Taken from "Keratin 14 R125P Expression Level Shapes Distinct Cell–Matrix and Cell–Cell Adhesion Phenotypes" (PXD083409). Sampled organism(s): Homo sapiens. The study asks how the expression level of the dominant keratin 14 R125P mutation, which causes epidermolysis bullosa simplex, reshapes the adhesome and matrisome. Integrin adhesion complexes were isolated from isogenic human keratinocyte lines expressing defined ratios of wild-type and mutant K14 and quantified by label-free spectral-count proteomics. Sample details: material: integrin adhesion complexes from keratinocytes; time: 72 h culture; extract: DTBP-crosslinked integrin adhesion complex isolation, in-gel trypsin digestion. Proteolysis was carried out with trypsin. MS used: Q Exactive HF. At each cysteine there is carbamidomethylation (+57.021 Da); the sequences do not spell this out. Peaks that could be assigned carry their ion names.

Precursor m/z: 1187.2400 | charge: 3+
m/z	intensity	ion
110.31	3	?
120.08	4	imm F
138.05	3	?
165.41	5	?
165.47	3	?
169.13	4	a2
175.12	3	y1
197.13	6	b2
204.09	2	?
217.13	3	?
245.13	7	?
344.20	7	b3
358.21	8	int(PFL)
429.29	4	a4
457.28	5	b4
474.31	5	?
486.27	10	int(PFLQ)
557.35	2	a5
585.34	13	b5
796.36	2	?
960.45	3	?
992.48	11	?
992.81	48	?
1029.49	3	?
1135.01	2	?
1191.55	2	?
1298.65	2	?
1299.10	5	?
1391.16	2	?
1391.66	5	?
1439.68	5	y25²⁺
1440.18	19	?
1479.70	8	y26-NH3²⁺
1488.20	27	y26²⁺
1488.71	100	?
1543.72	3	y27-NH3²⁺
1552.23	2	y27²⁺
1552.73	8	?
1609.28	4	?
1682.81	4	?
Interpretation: VPFLQPPGQSQLQASYVEFRPSQGCSP(ox)GYYR (0.20); or VPFLQPP(ox)GQSQLQASYVEFRPSQGCSPGYYR (0.10); or something unlisted (0.70)
Neutral mass: 3558.698 Da